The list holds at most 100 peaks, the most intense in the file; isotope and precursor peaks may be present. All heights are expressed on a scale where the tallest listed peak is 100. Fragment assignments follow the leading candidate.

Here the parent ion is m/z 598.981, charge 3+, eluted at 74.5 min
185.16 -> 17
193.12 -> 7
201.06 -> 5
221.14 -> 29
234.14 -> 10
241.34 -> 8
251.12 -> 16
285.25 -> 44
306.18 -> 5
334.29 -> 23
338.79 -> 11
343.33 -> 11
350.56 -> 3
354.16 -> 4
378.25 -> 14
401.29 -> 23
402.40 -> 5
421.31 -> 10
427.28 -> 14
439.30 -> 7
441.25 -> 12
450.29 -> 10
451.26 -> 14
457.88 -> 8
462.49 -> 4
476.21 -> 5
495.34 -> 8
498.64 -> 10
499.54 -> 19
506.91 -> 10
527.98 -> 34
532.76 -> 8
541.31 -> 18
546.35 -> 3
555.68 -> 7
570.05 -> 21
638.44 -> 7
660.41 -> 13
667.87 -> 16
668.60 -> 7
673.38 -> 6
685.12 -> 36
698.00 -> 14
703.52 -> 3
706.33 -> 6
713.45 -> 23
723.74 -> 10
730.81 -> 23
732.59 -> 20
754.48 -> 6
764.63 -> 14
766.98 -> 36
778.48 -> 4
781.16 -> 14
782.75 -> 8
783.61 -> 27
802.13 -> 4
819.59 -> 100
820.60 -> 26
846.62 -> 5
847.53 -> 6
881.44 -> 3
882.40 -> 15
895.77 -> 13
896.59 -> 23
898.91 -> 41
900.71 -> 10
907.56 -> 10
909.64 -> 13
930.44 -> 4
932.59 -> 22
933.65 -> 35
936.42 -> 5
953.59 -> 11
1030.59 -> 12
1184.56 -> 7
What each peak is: no assignments
Ranking: unknown
Measured neutral mass: 1793.921 Da

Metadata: The sample was prepared from Homo sapiens. The protease used was trypsin. Fragmentation was carried out by CID, with LTQ Orbitrap Elite as the instrument. Expect fragment mass errors of up to 0.5 m/z.